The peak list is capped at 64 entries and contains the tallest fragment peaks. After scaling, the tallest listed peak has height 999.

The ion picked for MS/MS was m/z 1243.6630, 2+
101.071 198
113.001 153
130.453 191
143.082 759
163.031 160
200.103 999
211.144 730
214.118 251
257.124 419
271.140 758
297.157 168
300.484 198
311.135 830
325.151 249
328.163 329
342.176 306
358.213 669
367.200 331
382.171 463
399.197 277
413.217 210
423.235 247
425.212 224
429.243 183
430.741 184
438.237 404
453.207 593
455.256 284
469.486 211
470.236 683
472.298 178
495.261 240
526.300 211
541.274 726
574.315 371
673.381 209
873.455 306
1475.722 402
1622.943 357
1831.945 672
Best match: AAAQQALPLFISTDSVAEVQEAVK [0.90]
PTMs: none; Monoisotopic mass: 2485.3064 Da; Precursor error: +2.0 ppm; Explained intensity: 44%; Cleavages seen: 8 of 23; Protein match: Uncharacterized protein (FUT82_10420, A0A0B7GTD6); Neutral mass: 2485.311 Da
Ions assigned: imm. Q at 101.071, b(2) at 143.082, b(3) at 214.118, int AAQ at 271.140, b(4)-17 at 325.151, int AQQ at 328.163, b(4) at 342.176, int PLF at 358.213, int AAQQ at 399.197, b(5)-17 at 453.207, b(5) at 470.236, b(6) at 541.274, y(5) at 574.315, y(6) at 673.381, y(8) at 873.455

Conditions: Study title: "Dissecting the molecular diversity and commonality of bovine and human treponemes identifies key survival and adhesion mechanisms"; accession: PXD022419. Experimental condition: material: cell pellet. Enzyme: trypsin. The instrument in this experiment was Q Exactive.